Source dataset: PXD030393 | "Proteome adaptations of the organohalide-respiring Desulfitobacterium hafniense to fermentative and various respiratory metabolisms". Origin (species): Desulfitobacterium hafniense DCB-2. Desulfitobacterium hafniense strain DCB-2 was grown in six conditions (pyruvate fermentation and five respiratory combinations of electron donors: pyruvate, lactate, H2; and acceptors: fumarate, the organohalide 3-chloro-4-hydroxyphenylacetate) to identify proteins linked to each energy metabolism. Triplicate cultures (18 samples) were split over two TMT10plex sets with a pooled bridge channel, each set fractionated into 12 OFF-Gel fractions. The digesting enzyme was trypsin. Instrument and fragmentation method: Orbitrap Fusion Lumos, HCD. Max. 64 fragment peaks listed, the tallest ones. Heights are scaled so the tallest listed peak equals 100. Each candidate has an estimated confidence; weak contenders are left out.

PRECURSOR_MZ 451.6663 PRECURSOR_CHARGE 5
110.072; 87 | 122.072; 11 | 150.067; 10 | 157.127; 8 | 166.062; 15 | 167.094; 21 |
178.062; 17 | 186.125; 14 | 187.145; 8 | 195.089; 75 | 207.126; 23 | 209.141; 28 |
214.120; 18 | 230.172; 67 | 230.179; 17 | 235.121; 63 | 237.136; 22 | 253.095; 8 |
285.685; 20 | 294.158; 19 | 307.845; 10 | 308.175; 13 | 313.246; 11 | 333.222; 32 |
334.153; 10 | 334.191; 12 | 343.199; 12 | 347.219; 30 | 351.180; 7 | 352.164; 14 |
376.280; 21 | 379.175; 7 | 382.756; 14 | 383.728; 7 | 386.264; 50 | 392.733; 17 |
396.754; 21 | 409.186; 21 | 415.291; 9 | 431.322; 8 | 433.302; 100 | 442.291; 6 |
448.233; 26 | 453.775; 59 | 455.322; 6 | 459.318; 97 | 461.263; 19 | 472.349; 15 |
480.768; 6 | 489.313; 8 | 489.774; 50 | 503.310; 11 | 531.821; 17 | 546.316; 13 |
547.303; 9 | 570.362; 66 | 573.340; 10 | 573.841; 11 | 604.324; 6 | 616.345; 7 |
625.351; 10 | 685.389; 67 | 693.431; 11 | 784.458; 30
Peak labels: 376.280 = y_1 +K(tmt), 433.302 = y_2 +G, 570.362 = y_3 +H, 285.685 = y_3^2, 685.389 = y_4 +D, 343.199 = y_4^2, 784.458 = y_5 +V, 392.733 = y_5^2, 461.263 = y_6^2 +H, 307.845 = y_6^3, 489.774 = y_7^2 +G, 546.316 = y_8^2 +I, 625.351 = y_10^2 +GT, 459.318 = b_2 +TK(tmt), 693.431 = b_4 +PH, 347.219 = b_4^2, 396.754 = b_5^2 +V, 453.775 = b_6^2 +N, 503.310 = b_7^2 +V, 531.821 = b_8^2 +G, 415.291 = y_2-18, 334.191 = y_4-18^2, 383.728 = y_5-18^2, 480.768 = y_7-18^2, 616.345 = y_10-18^2, 442.291 = b_2-17, 573.340 = b_9-18^2, 431.322 = a_2, 167.094 = GH-28 internal, 186.125 = VN-28 internal, 195.089 = GH internal, 207.126 = PH-28 internal, 209.141 = HV-28 internal, 214.120 = VN internal, 235.121 = PH internal, 237.136 = HV internal, 253.095 = DH internal, 294.158 = GHV internal, 308.175 = IGH internal, 351.180 = HVN internal, 352.164 = HVD internal, 409.186 = GHVD internal, 448.233 = PHVN internal, 455.322 = K(tmt)P internal, 547.303 = PHVNV internal, 604.324 = PHVNVG internal, 110.072 = immonium H, 230.172 = cleaved tag, 573.841 = b_9-18^2 isotope
Top hit: TK(tmt)PHVNVGTIGHVDHGK(tmt)
Chance of being right: 0.99
Theoretical neutral mass: 2253.2748 Da; Error: +9.0 ppm; Backbone bonds with an ion: 14 of 16; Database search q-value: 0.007; Taxon: Desulfitobacterium hafniense; Measured neutral mass: 2253.295 Da; Residues the ladder does not order: T1-K2, P3-H4